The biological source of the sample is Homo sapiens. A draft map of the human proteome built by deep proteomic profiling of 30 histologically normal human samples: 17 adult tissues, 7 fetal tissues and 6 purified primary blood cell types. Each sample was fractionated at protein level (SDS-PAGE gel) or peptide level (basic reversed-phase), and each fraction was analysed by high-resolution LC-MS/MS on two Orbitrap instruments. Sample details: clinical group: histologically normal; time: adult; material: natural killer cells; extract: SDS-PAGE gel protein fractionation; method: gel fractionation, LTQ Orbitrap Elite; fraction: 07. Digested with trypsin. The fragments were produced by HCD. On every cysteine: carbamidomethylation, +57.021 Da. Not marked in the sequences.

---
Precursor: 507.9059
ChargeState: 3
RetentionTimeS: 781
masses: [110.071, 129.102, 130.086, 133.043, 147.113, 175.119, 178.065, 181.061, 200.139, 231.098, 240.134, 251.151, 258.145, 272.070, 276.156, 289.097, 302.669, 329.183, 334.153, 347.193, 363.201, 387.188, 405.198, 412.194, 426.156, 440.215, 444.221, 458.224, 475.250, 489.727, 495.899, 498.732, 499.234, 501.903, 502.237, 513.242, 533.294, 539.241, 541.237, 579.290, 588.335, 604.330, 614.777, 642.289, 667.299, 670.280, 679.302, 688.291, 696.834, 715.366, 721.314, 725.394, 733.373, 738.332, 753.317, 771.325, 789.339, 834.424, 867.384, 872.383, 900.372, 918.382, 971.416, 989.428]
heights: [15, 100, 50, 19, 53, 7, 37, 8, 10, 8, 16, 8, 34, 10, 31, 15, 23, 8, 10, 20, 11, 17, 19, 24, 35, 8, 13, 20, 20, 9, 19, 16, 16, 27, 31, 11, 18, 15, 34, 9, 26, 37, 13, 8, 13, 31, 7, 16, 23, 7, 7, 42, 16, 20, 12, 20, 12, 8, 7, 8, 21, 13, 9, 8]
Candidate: EGSREETEAKEEK (firm)
Calculated mass: 1520.6954 Da; Cleavages seen: 8 of 12
Fragment matches:
  147.11 y1
  276.16 y2
  405.20 y3
  533.29 y4
  604.33 y5
  302.67 y5++
  733.37 y6
  834.42 y7
  696.83 y12++
  688.29 b6
  789.34 b7
  918.38 b8
  989.43 b9
  129.10 y1-H2O
  130.09 y1-NH3
  258.15 y2-H2O
  387.19 y3-H2O
  715.37 y6-H2O
  412.19 b4-H2O
  541.24 b5-H2O
  670.28 b6-H2O
  771.33 b7-H2O
  900.37 b8-H2O
  971.42 b9-H2O
  614.78 b11-H2O++
  679.30 b12-H2O++
  501.90 precursor-H2O+++
  200.14 AK internal
  231.10 ET internal
  329.18 EAK internal
  458.22 EAKE internal
  502.24 precursor-H2O+++ isotope